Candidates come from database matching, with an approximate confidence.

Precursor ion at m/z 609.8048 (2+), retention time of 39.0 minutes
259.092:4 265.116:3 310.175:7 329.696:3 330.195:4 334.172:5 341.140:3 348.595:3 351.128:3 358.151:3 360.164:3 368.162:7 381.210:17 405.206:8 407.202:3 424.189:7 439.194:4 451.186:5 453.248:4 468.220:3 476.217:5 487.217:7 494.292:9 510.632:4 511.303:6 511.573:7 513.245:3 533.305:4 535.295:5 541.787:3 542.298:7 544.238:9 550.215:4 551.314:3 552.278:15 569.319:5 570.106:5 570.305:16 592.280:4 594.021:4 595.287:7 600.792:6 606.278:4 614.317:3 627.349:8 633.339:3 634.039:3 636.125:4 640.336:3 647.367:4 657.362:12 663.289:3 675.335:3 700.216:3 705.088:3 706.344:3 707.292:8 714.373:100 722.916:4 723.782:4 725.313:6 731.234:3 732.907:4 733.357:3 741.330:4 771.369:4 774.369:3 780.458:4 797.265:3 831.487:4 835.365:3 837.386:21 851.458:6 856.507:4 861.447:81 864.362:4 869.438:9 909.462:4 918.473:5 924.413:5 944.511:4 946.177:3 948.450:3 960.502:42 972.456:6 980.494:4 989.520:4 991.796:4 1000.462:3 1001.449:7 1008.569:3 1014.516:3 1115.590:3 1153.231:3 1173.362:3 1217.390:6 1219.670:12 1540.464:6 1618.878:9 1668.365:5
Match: EEVFGYLAKY [99%]
Modified residues: none; Formula: C59H83N11O17; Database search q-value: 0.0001; Organism: Homo sapiens; Order not fixed by the main ion series: K9-Y10
Ion assignments: 714.373 is y6, 861.447 is y7, 960.502 is y8, 381.210 is y3, 657.362 is y5, 544.238 is b5-H2O, 494.292 is y4, 707.292 is b6-H2O, 405.206 is internal GYLA, 487.217 is b4-H2O, 368.162 is internal FGY, 310.175 is y2, 600.792 is precursor-H2O^2, 725.313 is b6, 334.172 is internal GYL, 909.462 is b8, 259.092 is b2, 640.336 is y5-NH3, 358.151 is b3

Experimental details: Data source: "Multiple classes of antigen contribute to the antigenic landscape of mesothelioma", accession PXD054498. This one is from Homo sapiens. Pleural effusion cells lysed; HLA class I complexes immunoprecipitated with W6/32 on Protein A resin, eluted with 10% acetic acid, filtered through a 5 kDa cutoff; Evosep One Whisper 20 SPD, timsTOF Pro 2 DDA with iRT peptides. Recorded for this sample: material: pleural effusion cells; clinical group: epithelioid malignant pleural mesothelioma; extract: HLA class I peptides (W6/32 immunoprecipitation). There was no protease digestion in this experiment. The mass spectrometer used for acquisition was Bruker Daltonics timsTOF series.